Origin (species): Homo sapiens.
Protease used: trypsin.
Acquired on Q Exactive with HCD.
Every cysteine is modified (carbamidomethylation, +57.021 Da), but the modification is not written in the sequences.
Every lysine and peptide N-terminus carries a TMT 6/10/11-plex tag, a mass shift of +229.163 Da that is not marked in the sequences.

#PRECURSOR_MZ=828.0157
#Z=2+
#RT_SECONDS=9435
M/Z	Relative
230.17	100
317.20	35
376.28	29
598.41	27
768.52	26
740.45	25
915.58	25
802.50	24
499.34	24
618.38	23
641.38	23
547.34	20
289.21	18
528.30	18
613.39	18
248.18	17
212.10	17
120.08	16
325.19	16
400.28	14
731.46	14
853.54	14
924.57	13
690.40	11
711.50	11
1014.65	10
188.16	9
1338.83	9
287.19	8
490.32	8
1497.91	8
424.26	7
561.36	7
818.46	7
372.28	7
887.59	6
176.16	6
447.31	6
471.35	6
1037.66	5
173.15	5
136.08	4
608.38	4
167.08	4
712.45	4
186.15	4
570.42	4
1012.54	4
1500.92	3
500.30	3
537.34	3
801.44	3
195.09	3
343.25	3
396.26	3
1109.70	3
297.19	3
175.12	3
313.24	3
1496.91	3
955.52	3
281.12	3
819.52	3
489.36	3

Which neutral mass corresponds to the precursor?
Taking the proton mass 1.00728 off the m/z and then multiplying by 2 gives 1654.017 Da.

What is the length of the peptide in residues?
12 residues long.

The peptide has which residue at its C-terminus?
Lysine, written K.

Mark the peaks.
212.10 internal-PN; 230.17 tag ion; 289.21 a_1; 317.20 b_1; 325.19 internal-PNI; 376.28 y_1; 424.26 internal-PNIV; 490.32 y_2; 500.30 a_3; 528.30 b_3; 537.34 internal-PNIVI; 547.34 y_3; 608.38 internal-PNIVIA; 613.39 a_4; 618.38 y_4; 641.38 b_4; 731.46 y_5; 740.45 b_5; 802.50 y_6; 853.54 b_6; 915.58 y_7; 924.57 b_7; 1014.65 y_8; 1037.66 b_8; 1338.83 y_11

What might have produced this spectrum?
SPNIVIALAGNK (prob. 99%)

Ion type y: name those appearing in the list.
y1, y2, y3, y4, y5, y6, y7, y8 and y11.

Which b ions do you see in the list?
b1, b3, b4, b5, b6, b7 and b8.